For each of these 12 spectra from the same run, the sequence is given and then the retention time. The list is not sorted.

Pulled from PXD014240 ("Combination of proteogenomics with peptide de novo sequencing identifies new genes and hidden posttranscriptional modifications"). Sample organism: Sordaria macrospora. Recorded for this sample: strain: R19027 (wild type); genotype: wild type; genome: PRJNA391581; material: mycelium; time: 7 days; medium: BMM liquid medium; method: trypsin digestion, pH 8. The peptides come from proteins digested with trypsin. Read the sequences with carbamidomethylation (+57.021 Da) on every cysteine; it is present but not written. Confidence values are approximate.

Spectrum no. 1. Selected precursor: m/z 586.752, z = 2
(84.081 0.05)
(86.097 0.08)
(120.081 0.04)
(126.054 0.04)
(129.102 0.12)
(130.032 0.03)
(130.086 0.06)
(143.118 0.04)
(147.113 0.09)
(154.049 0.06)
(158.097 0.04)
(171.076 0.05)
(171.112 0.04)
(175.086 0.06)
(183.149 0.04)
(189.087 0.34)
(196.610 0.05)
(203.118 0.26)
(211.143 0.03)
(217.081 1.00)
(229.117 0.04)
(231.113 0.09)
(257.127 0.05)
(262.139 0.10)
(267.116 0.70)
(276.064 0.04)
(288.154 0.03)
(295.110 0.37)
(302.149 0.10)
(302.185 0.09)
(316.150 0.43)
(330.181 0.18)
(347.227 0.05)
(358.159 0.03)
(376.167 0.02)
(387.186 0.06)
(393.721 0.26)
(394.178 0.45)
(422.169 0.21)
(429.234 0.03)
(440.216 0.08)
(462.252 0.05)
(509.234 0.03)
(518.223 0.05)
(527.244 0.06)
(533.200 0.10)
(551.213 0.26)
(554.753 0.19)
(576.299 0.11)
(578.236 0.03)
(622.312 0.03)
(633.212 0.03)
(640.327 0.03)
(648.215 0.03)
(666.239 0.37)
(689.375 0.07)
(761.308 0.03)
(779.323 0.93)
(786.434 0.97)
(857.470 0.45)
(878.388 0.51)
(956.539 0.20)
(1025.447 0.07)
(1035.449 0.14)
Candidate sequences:
#1 M(ox)FVLDECDK - 99%
Annotation: 147.113 -> y1+, 262.139 -> y2+, 422.169 -> y3+, 551.213 -> y4+, 666.239 -> y5+, 779.323 -> y6+, 878.388 -> y7+, 295.110 -> b2+, 394.178 -> b3+, 129.102 -> y1-H2O+, 130.086 -> y1-NH3+, 533.200 -> y4-H2O+, 761.308 -> y6-H2O+, 231.113 -> b2-CH4SO+, 330.181 -> b3-CH4SO+, 376.167 -> b3-H2O+, 267.116 -> a2+, 554.753 -> parent-CH4SO++, 578.236 -> parent-NH3++, 229.117 -> int. LD, 276.064 -> int. CD, 358.159 -> int. LDE, 84.081 -> K-NH3 immonium, 86.097 -> L/I immonium, 120.081 -> F immonium
Probable co-eluting peptide: SEVAPLNDSLK, charge 2, m/z 586.81; its peaks: 217.081 -> b2+, 316.150 -> b3+, 347.227 -> y3+, 387.186 -> b4+, 462.252 -> y4+, 576.299 -> y5+, 786.434 -> y7+, 857.470 -> y8+, 956.539 -> y9+
Recorded at 33.2 min

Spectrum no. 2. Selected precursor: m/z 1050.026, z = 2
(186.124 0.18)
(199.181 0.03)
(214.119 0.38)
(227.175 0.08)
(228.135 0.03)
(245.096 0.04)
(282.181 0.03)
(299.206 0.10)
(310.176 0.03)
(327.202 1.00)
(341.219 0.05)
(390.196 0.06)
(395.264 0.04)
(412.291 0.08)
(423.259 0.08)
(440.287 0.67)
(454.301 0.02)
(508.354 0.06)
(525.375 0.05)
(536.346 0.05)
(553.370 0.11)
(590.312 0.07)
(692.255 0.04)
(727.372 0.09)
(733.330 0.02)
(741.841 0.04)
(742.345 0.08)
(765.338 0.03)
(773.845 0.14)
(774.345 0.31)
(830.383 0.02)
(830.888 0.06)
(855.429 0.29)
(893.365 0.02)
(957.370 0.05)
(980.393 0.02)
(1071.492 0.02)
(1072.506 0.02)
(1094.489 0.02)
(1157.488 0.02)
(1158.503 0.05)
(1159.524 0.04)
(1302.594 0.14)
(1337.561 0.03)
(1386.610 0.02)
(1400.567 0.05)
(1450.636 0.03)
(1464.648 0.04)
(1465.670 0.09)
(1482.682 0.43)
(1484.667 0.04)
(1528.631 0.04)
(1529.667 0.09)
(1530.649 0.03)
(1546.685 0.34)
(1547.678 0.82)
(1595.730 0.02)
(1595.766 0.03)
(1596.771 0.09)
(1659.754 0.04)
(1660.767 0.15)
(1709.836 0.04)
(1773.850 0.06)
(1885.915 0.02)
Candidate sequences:
#1 NVLLLPM(ox)GSSTDGAHSINEK - 99%
Annotation: 390.196 -> y3+, 590.312 -> y5+, 727.372 -> y6+, 855.429 -> y8+, 1071.492 -> y10+, 1302.594 -> y13+, 1546.685 -> y15+, 773.845 -> y15++, 1659.754 -> y16+, 830.383 -> y16++, 1885.915 -> y18+, 214.119 -> b2+, 327.202 -> b3+, 440.287 -> b4+, 553.370 -> b5+, 1596.771 -> b16+, 1709.836 -> b17+, 1482.682 -> y15-CH4SO+, 1529.667 -> y15-NH3+, 741.841 -> y15-CH4SO++, 765.338 -> y15-NH3++, 1595.766 -> y16-CH4SO+, 310.176 -> b3-NH3+, 423.259 -> b4-NH3+, 536.346 -> b5-NH3+, 186.124 -> a2+, 299.206 -> a3+, 412.291 -> a4+, 525.375 -> a5+, 199.181 -> int. LL-CO, 227.175 -> int. LL, 228.135 -> int. IN, 245.096 -> int. PM(ox)
Recorded at 43.4 min

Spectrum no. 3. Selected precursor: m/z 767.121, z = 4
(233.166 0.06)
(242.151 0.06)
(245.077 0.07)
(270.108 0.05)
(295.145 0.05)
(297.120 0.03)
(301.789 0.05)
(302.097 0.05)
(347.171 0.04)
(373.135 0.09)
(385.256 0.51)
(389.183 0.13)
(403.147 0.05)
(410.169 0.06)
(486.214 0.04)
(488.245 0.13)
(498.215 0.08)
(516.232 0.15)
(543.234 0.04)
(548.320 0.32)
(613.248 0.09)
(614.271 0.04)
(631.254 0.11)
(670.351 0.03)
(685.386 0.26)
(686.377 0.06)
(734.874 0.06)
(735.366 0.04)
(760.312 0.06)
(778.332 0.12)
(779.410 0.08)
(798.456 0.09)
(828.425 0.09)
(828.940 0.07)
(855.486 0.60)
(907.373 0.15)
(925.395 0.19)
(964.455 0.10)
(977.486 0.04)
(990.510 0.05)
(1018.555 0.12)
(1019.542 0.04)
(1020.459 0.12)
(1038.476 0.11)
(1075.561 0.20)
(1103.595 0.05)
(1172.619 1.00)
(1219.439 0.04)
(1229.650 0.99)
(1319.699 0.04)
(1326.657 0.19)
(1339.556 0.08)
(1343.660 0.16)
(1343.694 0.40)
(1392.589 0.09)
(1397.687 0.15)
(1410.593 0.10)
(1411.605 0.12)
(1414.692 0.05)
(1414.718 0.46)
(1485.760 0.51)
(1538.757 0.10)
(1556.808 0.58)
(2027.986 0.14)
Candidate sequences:
#1 GTEDLDFFIGDEAVAAANGPGYGLHYPIR - 99%
Annotation: 385.256 -> y3+, 548.320 -> y4+, 685.386 -> y5+, 798.456 -> y6+, 855.486 -> y7+, 1018.555 -> y8+, 1075.561 -> y9+, 1172.619 -> y10+, 1229.650 -> y11+, 1343.694 -> y12+, 1414.718 -> y13+, 1485.760 -> y14+, 1556.808 -> y15+, 828.425 -> y16++, 2027.986 -> y20+, 403.147 -> b4+, 516.232 -> b5+, 631.254 -> b6+, 778.332 -> b7+, 925.395 -> b8+, 1038.476 -> b9+, 1339.556 -> b12+, 1410.593 -> b13+, 1326.657 -> y12-NH3+, 1397.687 -> y13-NH3+, 734.874 -> y14-NH3++, 977.486 -> y19-NH3++, 270.108 -> b3-H2O+, 498.215 -> b5-H2O+, 613.248 -> b6-H2O+, 760.312 -> b7-H2O+, 907.373 -> b8-H2O+, 1020.459 -> b9-H2O+, 1392.589 -> b13-H2O+, 242.151 -> int. AVA, 245.077 -> int. ED, 295.145 -> int. FF, 302.097 -> int. GDE, 373.135 -> int. GDEA, 410.169 -> int. DFF, 1411.605 -> b13+ iso1
Recorded at 88.0 min

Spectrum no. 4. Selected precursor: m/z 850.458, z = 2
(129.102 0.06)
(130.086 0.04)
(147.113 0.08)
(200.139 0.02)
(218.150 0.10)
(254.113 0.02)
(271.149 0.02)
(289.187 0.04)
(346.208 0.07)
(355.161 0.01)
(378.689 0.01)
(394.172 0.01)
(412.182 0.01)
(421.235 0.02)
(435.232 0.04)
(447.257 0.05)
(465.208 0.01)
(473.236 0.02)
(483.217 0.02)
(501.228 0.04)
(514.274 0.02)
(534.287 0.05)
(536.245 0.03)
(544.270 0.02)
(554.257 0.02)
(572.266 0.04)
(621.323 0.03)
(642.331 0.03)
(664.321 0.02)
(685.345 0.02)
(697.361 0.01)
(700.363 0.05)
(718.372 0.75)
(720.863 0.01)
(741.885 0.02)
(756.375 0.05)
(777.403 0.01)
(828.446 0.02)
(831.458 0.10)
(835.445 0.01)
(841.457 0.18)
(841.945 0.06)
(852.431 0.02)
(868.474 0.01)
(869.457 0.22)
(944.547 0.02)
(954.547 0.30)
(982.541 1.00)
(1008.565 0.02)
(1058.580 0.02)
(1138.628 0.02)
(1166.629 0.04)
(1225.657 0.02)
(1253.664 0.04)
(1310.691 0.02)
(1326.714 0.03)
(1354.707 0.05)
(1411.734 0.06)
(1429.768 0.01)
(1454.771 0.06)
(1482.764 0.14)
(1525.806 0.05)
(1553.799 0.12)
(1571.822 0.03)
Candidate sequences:
#1 GGRTAAQNIIPSSTGAAK - 99%
Annotation: 147.113 -> y1+, 218.150 -> y2+, 289.187 -> y3+, 346.208 -> y4+, 447.257 -> y5+, 534.287 -> y6+, 621.323 -> y7+, 718.372 -> y8+, 831.458 -> y9+, 944.547 -> y10+, 1058.580 -> y11+, 1429.768 -> y15+, 271.149 -> b3+, 514.274 -> b6+, 642.331 -> b7+, 756.375 -> b8+, 869.457 -> b9+, 435.232 -> b9++, 982.541 -> b10+, 1166.629 -> b12+, 1253.664 -> b13+, 1354.707 -> b14+, 1411.734 -> b15+, 1482.764 -> b16+, 741.885 -> b16++, 1553.799 -> b17+, 777.403 -> b17++, 129.102 -> y1-H2O+, 130.086 -> y1-NH3+, 200.139 -> y2-H2O+, 700.363 -> y8-H2O+, 852.431 -> b9-NH3+, 697.361 -> b15-H2O++, 954.547 -> a10+, 1138.628 -> a12+, 1225.657 -> a13+, 1326.714 -> a14+, 1454.771 -> a16+, 1525.806 -> a17+, 841.457 -> parent-H2O++, 841.945 -> parent-NH3++, 501.228 -> int. PSSTGA
Recorded at 20.3 min

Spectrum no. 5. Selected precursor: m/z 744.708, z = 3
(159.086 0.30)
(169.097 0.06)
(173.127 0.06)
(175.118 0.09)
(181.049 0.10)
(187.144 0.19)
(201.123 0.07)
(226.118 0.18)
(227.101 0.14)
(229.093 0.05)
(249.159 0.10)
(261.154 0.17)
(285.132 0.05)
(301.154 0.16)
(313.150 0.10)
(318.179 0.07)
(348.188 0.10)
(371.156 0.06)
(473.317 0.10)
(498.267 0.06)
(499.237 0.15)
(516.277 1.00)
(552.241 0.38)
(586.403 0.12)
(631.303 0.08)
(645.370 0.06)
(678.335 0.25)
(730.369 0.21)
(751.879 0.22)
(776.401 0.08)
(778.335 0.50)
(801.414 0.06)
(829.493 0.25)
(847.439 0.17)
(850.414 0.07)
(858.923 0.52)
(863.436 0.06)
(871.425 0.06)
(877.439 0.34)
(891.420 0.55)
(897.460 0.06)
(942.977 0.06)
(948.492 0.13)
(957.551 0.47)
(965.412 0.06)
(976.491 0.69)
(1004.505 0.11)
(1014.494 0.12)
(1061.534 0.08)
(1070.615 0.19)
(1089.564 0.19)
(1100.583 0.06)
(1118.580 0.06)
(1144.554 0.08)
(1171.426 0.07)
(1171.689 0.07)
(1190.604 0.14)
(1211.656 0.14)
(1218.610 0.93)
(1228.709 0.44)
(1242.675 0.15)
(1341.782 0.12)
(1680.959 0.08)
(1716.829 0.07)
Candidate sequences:
#1 VREFLMAEIEHFVDPASNK - 99%
Annotation: 261.154 -> y2+, 348.188 -> y3+, 516.277 -> y5+, 631.303 -> y6+, 730.369 -> y7+, 877.439 -> y8+, 1014.494 -> y9+, 645.370 -> b5+, 776.401 -> b6+, 847.439 -> b7+, 976.491 -> b8+, 1089.564 -> b9+, 1218.610 -> b10+, 678.335 -> b11++, 751.879 -> b12++, 801.414 -> b13++, 1716.829 -> b14+, 858.923 -> b14++, 942.977 -> b16++, 498.267 -> y5-H2O+, 499.237 -> y9-NH3++, 850.414 -> b14-NH3++, 948.492 -> a8+, 169.097 -> int. PA, 285.132 -> int. HF, 371.156 -> int. DPAS
Recorded at 76.2 min

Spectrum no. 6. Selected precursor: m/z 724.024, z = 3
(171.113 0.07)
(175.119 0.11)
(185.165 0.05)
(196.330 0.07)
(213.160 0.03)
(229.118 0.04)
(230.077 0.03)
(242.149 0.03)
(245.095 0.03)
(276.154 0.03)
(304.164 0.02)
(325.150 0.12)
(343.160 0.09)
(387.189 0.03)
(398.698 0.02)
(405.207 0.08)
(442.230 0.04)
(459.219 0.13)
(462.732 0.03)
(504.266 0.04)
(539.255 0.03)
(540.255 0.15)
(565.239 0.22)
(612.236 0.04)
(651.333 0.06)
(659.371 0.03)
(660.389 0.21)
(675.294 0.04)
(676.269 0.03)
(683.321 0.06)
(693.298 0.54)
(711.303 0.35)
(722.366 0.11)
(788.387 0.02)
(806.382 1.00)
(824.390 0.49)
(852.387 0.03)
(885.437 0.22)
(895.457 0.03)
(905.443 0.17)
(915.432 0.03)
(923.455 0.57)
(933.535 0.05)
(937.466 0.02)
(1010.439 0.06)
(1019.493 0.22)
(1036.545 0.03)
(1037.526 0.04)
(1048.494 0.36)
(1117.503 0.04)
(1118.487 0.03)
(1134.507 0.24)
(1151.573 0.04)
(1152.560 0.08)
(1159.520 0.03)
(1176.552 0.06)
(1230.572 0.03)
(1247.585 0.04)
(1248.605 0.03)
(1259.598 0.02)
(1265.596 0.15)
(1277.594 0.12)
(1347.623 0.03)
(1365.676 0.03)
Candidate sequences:
#1 STDHGNVLVLDNVIQCTER - 99%
Annotation: 175.119 -> y1+, 304.164 -> y2+, 405.207 -> y3+, 565.239 -> y4+, 693.298 -> y5+, 806.382 -> y6+, 905.443 -> y7+, 1019.493 -> y8+, 1134.507 -> y9+, 1247.585 -> y10+, 612.236 -> b6+, 711.303 -> b7+, 824.390 -> b8+, 923.455 -> b9+, 1036.545 -> b10+, 1151.573 -> b11+, 1265.596 -> b12+, 675.294 -> y5-H2O+, 676.269 -> y5-NH3+, 1117.503 -> y9-NH3+, 1230.572 -> y10-NH3+, 1248.605 -> b12-NH3+, 895.457 -> a9+, 185.165 -> int. VL-CO, 213.160 -> int. VL, 229.118 -> int. LD, 230.077 -> int. DN, 242.149 -> int. IQ, 343.160 -> int. LDN, 442.230 -> int. VLDN
Recorded at 57.6 min

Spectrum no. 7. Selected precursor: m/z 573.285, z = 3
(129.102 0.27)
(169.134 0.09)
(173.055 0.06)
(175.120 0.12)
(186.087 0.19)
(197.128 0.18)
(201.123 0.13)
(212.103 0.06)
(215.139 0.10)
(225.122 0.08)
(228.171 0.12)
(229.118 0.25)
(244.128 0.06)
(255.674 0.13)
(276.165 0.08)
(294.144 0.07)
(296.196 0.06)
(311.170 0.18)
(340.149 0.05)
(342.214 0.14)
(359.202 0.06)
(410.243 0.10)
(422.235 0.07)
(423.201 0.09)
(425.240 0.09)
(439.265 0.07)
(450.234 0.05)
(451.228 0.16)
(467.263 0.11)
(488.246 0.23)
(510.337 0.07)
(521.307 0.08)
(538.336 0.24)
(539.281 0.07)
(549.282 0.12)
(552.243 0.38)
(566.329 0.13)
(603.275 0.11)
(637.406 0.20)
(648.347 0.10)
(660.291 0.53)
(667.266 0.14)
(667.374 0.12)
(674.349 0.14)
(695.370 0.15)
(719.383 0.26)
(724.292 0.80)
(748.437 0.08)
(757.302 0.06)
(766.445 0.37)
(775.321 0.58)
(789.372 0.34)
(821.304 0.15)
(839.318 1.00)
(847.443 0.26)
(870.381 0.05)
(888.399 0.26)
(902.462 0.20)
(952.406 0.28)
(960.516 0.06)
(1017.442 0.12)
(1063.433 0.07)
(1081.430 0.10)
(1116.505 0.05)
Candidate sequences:
#1 VKNPVVELDGDEM(ox)TR - 99%
Annotation: 175.120 -> y1+, 276.165 -> y2+, 423.201 -> y3+, 212.103 -> y3++, 552.243 -> y4+, 667.266 -> y5+, 724.292 -> y6+, 839.318 -> y7+, 952.406 -> y8+, 1081.430 -> y9+, 228.171 -> b2+, 342.214 -> b3+, 439.265 -> b4+, 538.336 -> b5+, 637.406 -> b6+, 766.445 -> b7+, 359.202 -> y3-CH4SO+, 488.246 -> y4-CH4SO+, 603.275 -> y5-CH4SO+, 660.291 -> y6-CH4SO+, 775.321 -> y7-CH4SO+, 821.304 -> y7-H2O+, 888.399 -> y8-CH4SO+, 1017.442 -> y9-CH4SO+, 1063.433 -> y9-H2O+, 422.235 -> b4-NH3+, 521.307 -> b5-NH3+, 748.437 -> b7-H2O+, 510.337 -> a5+, 169.134 -> int. PV-CO, 173.055 -> int. DG, 197.128 -> int. PV, 201.123 -> int. VE-CO, 229.118 -> int. VE, 296.196 -> int. PVV, 311.170 -> int. NPV, 425.240 -> int. PVVE
Recorded at 34.7 min

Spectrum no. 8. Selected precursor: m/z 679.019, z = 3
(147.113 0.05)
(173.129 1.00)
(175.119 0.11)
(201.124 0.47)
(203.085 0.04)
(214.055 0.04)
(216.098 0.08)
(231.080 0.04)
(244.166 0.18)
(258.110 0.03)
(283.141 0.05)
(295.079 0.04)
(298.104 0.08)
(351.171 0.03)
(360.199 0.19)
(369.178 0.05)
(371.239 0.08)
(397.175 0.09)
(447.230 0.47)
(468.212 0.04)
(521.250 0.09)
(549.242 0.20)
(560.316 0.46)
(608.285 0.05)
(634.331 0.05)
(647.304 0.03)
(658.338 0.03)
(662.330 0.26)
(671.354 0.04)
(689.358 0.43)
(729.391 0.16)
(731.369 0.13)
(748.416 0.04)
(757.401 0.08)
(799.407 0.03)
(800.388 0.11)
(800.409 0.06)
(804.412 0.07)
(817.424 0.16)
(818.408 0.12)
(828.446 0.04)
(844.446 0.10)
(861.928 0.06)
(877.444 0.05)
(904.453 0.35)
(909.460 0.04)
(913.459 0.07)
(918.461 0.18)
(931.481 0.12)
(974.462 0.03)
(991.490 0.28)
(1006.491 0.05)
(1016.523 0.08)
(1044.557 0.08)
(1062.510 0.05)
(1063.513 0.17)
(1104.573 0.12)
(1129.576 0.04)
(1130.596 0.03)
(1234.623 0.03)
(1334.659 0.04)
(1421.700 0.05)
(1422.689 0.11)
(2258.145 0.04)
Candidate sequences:
#1 TVLDGKSTELSSQELSGGAR - 90%
Annotation: 175.119 -> y1+, 360.199 -> y4+, 447.230 -> y5+, 560.316 -> y6+, 689.358 -> y7+, 817.424 -> y8+, 904.453 -> y9+, 991.490 -> y10+, 1104.573 -> y11+, 1334.659 -> y13+, 1421.700 -> y14+, 201.124 -> b2+, 931.481 -> b9+, 1044.557 -> b10+, 671.354 -> y7-H2O+, 799.407 -> y8-H2O+, 800.388 -> y8-NH3+, 974.462 -> y10-NH3+, 909.460 -> y18-NH3++, 913.459 -> b9-H2O+, 173.129 -> a2+, 216.098 -> int. SQ, 258.110 -> int. QE
Recorded at 36.5 min

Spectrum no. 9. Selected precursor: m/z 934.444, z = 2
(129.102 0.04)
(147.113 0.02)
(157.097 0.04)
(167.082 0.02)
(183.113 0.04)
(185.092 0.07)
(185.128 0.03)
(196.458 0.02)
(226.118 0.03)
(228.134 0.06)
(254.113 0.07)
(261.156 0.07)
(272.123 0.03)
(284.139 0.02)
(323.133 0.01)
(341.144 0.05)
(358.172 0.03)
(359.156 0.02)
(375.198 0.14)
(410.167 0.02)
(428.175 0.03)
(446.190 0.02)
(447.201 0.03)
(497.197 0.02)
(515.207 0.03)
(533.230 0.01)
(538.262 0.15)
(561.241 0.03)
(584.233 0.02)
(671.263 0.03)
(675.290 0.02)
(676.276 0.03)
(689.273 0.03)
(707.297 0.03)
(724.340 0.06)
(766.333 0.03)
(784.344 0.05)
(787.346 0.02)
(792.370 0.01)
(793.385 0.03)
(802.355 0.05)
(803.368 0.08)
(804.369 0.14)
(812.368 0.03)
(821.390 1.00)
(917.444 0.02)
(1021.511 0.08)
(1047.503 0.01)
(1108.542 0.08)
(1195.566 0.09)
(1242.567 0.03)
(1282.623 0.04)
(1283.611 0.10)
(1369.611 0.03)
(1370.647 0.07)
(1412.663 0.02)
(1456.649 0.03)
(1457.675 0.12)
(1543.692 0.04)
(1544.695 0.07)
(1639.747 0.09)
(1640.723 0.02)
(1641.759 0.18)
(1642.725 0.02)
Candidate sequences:
#1 GAVPSSSSSSSLPWYNNK - 99%
Annotation: 147.113 -> y1+, 261.156 -> y2+, 375.198 -> y3+, 538.262 -> y4+, 724.340 -> y5+, 821.390 -> y6+, 1021.511 -> y8+, 1108.542 -> y9+, 1195.566 -> y10+, 1282.623 -> y11+, 1456.649 -> y13+, 1543.692 -> y14+, 1640.723 -> y15+, 228.134 -> b3+, 1047.503 -> b12+, 129.102 -> y1-H2O+, 358.172 -> y3-NH3+, 804.369 -> y6-NH3+, 917.444 -> y7-NH3+, 812.368 -> y15-NH3++, 157.097 -> int. PS-CO, 167.082 -> int. PS-H2O, 185.092 -> int. PS, 254.113 -> int. PSS-H2O, 272.123 -> int. PSS, 284.139 -> int. PW, 359.156 -> int. PSSS, 446.190 -> int. PSSSS, 447.201 -> int. PWY, 561.241 -> int. PWYN, 675.290 -> int. PWYNN, 1544.695 -> y14+ iso1
Recorded at 46.3 min

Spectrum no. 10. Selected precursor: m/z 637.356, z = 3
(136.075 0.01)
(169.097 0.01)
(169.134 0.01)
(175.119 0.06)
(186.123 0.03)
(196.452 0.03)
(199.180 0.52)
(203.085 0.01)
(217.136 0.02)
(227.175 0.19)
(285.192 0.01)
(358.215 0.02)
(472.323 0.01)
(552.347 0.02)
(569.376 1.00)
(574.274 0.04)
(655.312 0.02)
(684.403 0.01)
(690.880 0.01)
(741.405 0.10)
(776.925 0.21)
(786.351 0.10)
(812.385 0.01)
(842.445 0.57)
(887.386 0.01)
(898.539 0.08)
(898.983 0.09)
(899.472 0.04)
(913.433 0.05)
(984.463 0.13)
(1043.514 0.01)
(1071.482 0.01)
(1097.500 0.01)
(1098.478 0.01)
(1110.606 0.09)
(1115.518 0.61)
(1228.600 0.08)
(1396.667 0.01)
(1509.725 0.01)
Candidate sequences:
#1 IIMATNRPDTLDPALLR - 99%
Annotation: 175.119 -> y1+, 472.323 -> y4+, 569.376 -> y5+, 285.192 -> y5++, 684.403 -> y6+, 898.539 -> y8+, 1110.606 -> y10+, 690.880 -> y12++, 741.405 -> y13++, 776.925 -> y14++, 842.445 -> y15++, 898.983 -> y16++, 227.175 -> b2+, 358.215 -> b3+, 552.347 -> y5-NH3+, 199.180 -> a2+, 169.097 -> int. PA, 203.085 -> int. MA
Recorded at 58.1 min

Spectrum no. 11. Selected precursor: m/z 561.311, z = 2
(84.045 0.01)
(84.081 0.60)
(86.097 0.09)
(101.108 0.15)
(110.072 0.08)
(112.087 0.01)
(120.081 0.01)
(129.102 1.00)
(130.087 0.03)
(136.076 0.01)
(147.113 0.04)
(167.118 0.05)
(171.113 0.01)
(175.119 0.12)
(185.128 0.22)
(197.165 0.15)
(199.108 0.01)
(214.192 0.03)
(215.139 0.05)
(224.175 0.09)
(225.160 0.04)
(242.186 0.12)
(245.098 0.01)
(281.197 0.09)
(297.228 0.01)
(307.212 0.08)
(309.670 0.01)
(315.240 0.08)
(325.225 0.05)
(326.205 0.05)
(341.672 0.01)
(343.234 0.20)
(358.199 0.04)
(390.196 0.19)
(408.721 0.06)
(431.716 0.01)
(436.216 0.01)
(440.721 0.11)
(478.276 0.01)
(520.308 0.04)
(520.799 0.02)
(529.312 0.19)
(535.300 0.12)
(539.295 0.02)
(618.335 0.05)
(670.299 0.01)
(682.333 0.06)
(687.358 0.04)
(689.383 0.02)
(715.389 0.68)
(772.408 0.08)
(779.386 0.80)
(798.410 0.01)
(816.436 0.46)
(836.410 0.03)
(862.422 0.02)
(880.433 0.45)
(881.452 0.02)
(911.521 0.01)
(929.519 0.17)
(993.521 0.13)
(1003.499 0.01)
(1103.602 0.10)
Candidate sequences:
#1 KITPM(ox)GGFVR - 99%
Annotation: 175.119 -> y1+, 478.276 -> y4+, 535.300 -> y5+, 682.333 -> y6+, 341.672 -> y6++, 779.386 -> y7+, 390.196 -> y7++, 880.433 -> y8+, 440.721 -> y8++, 993.521 -> y9+, 242.186 -> b2+, 343.234 -> b3+, 618.335 -> y6-CH4SO+, 309.670 -> y6-CH4SO++, 715.389 -> y7-CH4SO+, 358.199 -> y7-CH4SO++, 816.436 -> y8-CH4SO+, 862.422 -> y8-H2O+, 408.721 -> y8-CH4SO++, 431.716 -> y8-H2O++, 929.519 -> y9-CH4SO+, 224.175 -> b2-H2O+, 225.160 -> b2-NH3+, 325.225 -> b3-H2O+, 326.205 -> b3-NH3+, 101.108 -> a1+, 214.192 -> a2+, 315.240 -> a3+, 529.312 -> parent-CH4SO++, 84.081 -> K-NH3 immonium, 86.097 -> L/I immonium, 112.087 -> R-NH3 immonium, 120.081 -> F immonium
Recorded at 15.8 min

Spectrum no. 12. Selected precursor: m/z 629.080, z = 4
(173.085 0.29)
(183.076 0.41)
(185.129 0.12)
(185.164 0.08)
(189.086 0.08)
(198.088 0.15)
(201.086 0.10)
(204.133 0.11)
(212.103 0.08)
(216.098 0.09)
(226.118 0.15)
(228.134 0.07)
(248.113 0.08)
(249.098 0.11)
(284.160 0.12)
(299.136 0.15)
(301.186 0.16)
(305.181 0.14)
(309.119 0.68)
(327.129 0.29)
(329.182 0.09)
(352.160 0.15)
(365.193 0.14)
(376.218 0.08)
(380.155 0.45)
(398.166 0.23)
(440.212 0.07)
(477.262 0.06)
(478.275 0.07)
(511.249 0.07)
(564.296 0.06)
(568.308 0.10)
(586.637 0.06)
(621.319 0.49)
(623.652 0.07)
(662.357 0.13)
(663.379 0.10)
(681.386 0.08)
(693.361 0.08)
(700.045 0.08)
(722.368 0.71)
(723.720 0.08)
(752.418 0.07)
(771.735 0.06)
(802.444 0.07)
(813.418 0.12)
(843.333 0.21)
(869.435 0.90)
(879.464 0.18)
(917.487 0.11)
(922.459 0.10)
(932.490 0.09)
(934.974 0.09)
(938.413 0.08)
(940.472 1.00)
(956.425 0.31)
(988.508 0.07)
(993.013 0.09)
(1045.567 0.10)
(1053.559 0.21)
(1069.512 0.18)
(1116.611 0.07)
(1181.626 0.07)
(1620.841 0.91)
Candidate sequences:
#1 EAGSALVQHPQVDKIAFTGSTATGK - 99%
Annotation: 204.133 -> y2+, 305.181 -> y3+, 376.218 -> y4+, 477.262 -> y5+, 564.296 -> y6+, 621.319 -> y7+, 722.368 -> y8+, 869.435 -> y9+, 940.472 -> y10+, 1053.559 -> y11+, 1620.841 -> y16+, 879.464 -> y17++, 586.637 -> y17+++, 993.013 -> y19++, 662.357 -> y19+++, 700.045 -> y20+++, 723.720 -> y21+++, 771.735 -> y23+++, 201.086 -> b2+, 922.459 -> y10-H2O+, 934.974 -> y18-NH3++, 183.076 -> b2-H2O+, 327.129 -> b4-H2O+, 398.166 -> b5-H2O+, 511.249 -> b6-H2O+, 185.129 -> int. AL, 189.086 -> int. ST, 198.088 -> int. AGS-H2O, 216.098 -> int. AGS, 226.118 -> int. PQ, 228.134 -> int. VQ, 329.182 -> int. GSAL, 365.193 -> int. VQH, 440.212 -> int. PQVD, 478.275 -> int. LVQH, 568.308 -> int. PQVDK, 681.386 -> int. PQVDKI
Recorded at 41.9 min